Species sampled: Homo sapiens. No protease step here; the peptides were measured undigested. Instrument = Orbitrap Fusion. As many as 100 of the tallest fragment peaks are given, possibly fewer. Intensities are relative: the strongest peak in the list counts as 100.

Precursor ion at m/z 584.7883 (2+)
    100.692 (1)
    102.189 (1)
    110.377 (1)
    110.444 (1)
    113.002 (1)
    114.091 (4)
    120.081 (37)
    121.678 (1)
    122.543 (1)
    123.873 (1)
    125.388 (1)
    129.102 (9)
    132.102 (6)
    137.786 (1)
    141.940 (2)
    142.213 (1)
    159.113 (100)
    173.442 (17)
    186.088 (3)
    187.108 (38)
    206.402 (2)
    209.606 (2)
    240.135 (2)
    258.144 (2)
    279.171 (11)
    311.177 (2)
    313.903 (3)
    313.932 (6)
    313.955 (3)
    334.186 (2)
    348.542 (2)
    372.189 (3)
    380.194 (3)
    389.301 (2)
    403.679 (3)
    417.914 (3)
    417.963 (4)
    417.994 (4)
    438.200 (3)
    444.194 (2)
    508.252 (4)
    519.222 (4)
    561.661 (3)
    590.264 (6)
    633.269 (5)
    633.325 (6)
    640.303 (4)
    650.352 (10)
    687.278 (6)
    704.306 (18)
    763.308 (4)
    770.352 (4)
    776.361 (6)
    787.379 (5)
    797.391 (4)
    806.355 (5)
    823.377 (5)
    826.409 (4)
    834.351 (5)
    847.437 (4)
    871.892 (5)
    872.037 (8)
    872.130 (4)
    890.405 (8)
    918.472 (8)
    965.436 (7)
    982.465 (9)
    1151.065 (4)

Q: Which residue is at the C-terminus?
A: L/I = leucine or isoleucine.

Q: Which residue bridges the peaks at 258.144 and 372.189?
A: The interval measures 114.045 and matches asparagine (N), residue mass 114.043.

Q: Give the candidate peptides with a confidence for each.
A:
1. SVANM[+15.9949]KENFL - 99%

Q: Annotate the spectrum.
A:
132.102  y1
279.171  y2
650.352  y5
797.391  y6
982.465  y8
187.108  b2
258.144  b3
372.189  b4
519.222  b5
776.361  b7
890.405  b8
114.091  y1-H2O
633.325  y5-NH3
847.437  y7-CH4SO
918.472  y8-CH4SO
965.436  y8-NH3
240.135  b3-H2O
826.409  b8-CH4SO
159.113  a2
186.088  internal AN
120.081  F immonium

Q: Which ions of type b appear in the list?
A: b2, b3, b4, b5, b7 and b8.

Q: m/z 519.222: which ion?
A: The peak at m/z 519.222 belongs to b5, i.e. the first 5 residues (SVANM), charge 1+.

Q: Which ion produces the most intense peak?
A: Assignment for m/z 159.113: a2, i.e. the first 2 residues (SV), charge 1+, minus CO.

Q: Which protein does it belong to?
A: Homeobox protein SIX4 (SIX4, Q9UIU6), residues 717 to 726.